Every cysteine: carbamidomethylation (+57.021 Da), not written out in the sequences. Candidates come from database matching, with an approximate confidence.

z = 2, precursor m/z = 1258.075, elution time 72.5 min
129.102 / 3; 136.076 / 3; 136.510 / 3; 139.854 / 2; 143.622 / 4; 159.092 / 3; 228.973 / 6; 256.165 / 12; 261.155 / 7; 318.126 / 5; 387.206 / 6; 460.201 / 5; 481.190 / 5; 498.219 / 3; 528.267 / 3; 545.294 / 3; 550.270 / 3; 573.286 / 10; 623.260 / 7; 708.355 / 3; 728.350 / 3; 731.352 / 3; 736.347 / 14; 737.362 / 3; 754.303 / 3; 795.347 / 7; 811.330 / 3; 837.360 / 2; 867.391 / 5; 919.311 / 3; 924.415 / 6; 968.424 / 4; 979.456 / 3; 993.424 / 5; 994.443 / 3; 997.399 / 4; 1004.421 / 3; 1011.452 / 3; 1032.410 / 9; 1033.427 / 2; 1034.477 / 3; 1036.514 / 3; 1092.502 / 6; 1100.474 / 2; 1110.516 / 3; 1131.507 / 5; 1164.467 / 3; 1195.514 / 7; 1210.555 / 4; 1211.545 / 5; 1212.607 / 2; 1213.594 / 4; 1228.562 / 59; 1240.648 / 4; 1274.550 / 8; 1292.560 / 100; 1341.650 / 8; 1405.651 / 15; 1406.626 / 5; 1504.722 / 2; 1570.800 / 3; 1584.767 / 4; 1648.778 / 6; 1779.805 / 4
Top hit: AAIMWYMGSVIPPTSDCM[+15.9949]NIGGK
Probability: 99%
Calculated monoisotopic mass: 2514.1415 Da
Matched intensity: 75%
Neutral mass: 2514.135 Da
Matched peaks: 129.102 is y1-H2O, 136.076 is imm(Y), 159.092 is imm(W), 256.165 is b3, 261.155 is y3, 318.126 is MW internal, 387.206 is b4, 481.190 is MWY internal, 498.219 is PPTSD internal, 545.294 is a5, 573.286 is b5, 708.355 is a6, 731.352 is y7-CH4SO, 736.347 is b6, 795.347 is y7, 867.391 is b7, 924.415 is b8, 993.424 is b9-H2O, 997.399 is y9, 1011.452 is b9, 1092.502 is b10-H2O, 1110.516 is b10, 1131.507 is y11-CH4SO, 1195.514 is y11, 1228.562 is y12-CH4SO, 1274.550 is y12-H2O, 1292.560 is y12, 1341.650 is y13-CH4SO, 1405.651 is y13, 1504.722 is y14, 1584.767 is y16-CH4SO, 1648.778 is y16, 1779.805 is y17

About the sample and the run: Conditions of this sample: organism: Metallosphaera javensis and Candidatus Micrarchaeota ARM-1; material: whole cells; treatment: co-culture with symbiont ARM-1. Peptides were produced with trypsin as the protease. Instrument: Orbitrap Exploris 480, HCD.